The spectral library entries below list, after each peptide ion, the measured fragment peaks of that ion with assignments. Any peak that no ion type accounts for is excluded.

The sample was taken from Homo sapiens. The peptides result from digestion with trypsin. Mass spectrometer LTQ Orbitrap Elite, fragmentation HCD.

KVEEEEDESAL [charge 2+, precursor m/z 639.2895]
101.11 Th / 6 = a1; 102.05 Th / 48 = imm(E);
131.08 Th / 15 = internal SA-CO; 132.10 Th / 98 = y1;
159.08 Th / 27 = internal SA; 199.07 Th / 17 = internal ES-H2O;
203.14 Th / 55 = y2; 217.08 Th / 8 = internal ES;
241.08 Th / 6 = internal EE-H2O; 245.08 Th / 18 = internal ED;
259.09 Th / 11 = internal EE; 329.22 Th / 6 = a3;
356.11 Th / 7 = internal EED-H2O; 357.21 Th / 18 = b3;
370.12 Th / 6 = internal EEE-H2O; 374.12 Th / 8 = internal EED;
388.14 Th / 7 = internal EEE; 458.26 Th / 7 = a4;
486.26 Th / 15 = b4; 529.22 Th / 9 = b9-H2O 2+;
587.30 Th / 7 = a5; 615.30 Th / 24 = b5;
716.34 Th / 8 = a6; 726.34 Th / 6 = b6-H2O;
744.34 Th / 43 = b6; 841.36 Th / 16 = b7-H2O;
859.37 Th / 95 = b7; 960.42 Th / 10 = a8;
970.40 Th / 9 = b8-H2O; 988.41 Th / 69 = b8;
1057.43 Th / 100 = b9-H2O; 1075.44 Th / 59 = b9;
1118.48 Th / 6 = a10; 1128.46 Th / 15 = b10-H2O;
1146.48 Th / 30 = b10
Match probability: 99%